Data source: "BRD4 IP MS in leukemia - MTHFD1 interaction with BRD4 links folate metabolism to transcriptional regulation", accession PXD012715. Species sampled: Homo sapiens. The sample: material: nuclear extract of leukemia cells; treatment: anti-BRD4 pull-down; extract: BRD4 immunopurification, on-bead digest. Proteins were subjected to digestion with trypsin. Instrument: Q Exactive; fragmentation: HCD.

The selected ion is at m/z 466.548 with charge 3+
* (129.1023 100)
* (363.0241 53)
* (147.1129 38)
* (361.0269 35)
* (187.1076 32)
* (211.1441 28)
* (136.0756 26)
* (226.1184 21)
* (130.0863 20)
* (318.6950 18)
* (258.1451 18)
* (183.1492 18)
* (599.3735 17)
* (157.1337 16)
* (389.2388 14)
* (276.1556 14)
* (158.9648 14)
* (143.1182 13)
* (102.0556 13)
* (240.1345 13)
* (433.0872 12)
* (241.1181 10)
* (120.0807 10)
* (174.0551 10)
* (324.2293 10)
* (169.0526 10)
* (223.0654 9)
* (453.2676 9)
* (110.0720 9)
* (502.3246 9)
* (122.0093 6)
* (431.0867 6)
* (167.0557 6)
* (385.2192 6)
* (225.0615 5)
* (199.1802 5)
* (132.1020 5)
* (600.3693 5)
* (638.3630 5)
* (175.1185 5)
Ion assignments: 147.11: y1, 276.16: y2, 389.24: y3, 502.32: y4, 599.37: y5, 258.15: b2, 129.10: y1-H2O, 130.09: y1-NH3, 240.13: b2-H2O, 241.12: b2-NH3, 324.23: int(PLL), 453.27: int(PLLE), 102.06: E immonium
Putative IDs:
- KEC[+45.9877]C[+45.9877]DKPLLEK | secure, 99%
PTMs: methylthio (MMTS) blocking on C3 and methylthio (MMTS) blocking on C4
Molecular formula: C57H100N14O18S4
Monoisotopic mass: 1396.6223 Da
Backbone bonds with an ion: 6 of 10
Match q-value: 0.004
Organism: Bos taurus
Peptide ends: one end was not made by the enzyme
Residues whose order the peaks leave open: K1-E2, C3-K6